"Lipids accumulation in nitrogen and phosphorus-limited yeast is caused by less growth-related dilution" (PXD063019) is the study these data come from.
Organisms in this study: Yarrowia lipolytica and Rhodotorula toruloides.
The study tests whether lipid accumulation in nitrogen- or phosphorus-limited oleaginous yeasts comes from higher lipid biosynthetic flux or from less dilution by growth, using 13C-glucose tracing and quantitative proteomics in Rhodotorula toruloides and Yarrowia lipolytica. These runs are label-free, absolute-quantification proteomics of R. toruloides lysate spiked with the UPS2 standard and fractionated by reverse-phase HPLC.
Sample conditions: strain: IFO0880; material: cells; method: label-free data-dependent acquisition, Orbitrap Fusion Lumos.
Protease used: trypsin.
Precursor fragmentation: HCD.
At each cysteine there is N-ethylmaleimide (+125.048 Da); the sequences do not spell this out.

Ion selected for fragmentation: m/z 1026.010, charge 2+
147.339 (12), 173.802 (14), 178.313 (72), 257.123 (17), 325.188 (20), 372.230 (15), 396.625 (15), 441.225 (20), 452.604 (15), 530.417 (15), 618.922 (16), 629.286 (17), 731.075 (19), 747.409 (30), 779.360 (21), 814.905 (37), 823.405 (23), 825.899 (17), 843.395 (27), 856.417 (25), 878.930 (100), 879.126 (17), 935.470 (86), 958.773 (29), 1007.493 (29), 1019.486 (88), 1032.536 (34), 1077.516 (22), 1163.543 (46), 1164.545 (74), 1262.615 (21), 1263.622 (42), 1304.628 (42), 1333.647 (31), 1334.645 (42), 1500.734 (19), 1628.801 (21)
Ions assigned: 747.409: y6, 935.470: y8 +TS, 1032.536: y9 +P, 856.417: b7, 1019.486: b8 +Y, 1304.628: b11 +PTS, 1500.734: b13 +PV, 1628.801: b14 +Q, 814.905: b14^2, 878.930: b15^2 +Q, 257.123: int. QQ, 325.188: int. PVQ, 441.225: int. HVGF
Peptide candidates:
1) MRHVGFQYPTSPVQQLY [90%]
Mods: none | Chemical formula: C94H139N25O25S | Matched intensity: 45% | Cleavages seen: 7 of 16 | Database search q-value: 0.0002 | Measured neutral mass: 2050.005 Da | Termini: one end was not made by the enzyme | Order not shown by the fragments: M1-Q7, T10-S11, P12-V13, L16-Y17